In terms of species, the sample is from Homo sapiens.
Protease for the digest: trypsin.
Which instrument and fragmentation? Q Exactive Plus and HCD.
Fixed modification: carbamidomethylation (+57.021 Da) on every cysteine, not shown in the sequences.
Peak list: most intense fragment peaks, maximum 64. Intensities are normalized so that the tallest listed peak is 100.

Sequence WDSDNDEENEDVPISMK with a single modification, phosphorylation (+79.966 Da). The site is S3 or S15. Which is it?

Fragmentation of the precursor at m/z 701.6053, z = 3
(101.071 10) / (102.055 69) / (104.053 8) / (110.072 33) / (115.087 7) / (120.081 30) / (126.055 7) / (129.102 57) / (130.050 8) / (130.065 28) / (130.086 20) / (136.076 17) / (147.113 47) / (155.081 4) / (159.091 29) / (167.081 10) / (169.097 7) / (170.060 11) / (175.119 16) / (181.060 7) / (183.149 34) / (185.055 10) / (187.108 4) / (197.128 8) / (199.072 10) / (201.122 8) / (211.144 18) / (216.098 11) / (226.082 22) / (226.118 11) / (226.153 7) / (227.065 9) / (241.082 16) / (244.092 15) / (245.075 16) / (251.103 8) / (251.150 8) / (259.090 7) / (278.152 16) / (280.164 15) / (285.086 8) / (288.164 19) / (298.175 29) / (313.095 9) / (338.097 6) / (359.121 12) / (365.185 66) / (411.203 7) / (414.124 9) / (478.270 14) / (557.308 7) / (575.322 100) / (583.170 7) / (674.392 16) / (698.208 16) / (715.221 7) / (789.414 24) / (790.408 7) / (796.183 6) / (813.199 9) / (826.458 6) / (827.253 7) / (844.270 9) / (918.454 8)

The answer is S3, corresponding to WDS(ph)DNDEENEDVPISMK. y3 at 365.185, y5 at 575.322 and y7 at 789.414 can be matched with the modification on S3, but not with it on S15.

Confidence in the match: 99%
Peak assignments:
* 102.055 = imm(E)
* 104.053 = imm(M)
* 129.102 = y1-H2O
* 130.086 = y1-NH3
* 147.113 = y1
* 159.091 = imm(W)
* 278.152 = y2
* 280.164 = int PIS-H2O
* 288.164 = y5²⁺
* 298.175 = int PIS
* 359.121 = int NDE
* 365.185 = y3
* 478.270 = y4
* 557.308 = y5-H2O
* 575.322 = y5
* 674.392 = y6
* 715.221 = b6-H3PO4
* 789.414 = y7
* 796.183 = b6-NH3
* 813.199 = b6
* 844.270 = b7-H3PO4
* 918.454 = y8